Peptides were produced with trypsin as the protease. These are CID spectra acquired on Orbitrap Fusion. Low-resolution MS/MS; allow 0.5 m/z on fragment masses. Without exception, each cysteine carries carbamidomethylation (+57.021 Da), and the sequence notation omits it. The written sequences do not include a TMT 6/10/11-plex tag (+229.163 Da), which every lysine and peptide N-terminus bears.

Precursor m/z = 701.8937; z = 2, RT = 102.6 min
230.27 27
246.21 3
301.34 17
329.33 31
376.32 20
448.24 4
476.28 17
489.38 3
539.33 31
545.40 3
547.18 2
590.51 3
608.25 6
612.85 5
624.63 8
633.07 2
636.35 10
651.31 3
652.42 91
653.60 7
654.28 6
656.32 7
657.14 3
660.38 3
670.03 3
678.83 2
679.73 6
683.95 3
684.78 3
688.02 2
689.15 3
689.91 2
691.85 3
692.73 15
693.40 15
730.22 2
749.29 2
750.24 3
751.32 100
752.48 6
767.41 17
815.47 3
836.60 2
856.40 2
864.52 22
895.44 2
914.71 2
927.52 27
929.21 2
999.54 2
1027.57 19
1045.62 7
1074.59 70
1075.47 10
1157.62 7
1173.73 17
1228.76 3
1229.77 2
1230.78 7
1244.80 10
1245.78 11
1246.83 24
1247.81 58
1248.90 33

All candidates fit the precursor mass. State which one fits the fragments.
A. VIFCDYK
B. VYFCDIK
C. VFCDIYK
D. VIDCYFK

C. The number of matched b and y ions is 8 for A, 6 for B, 12 for C and 4 for D.

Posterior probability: 0.99
What each peak is: 751.32 b4, 652.42 y3, 1074.59 y6, 329.33 b1, 539.33 y2, 927.52 y5, 864.52 b5, 376.32 y1, 1027.57 b6, 301.34 a1, 476.28 b2, 767.41 y4, 692.73 precursor-18^2, 636.35 b3, 1075.47 y6 M+1, 653.60 y3 M+1, 752.48 b4 M+1, 448.24 a2, 999.54 a6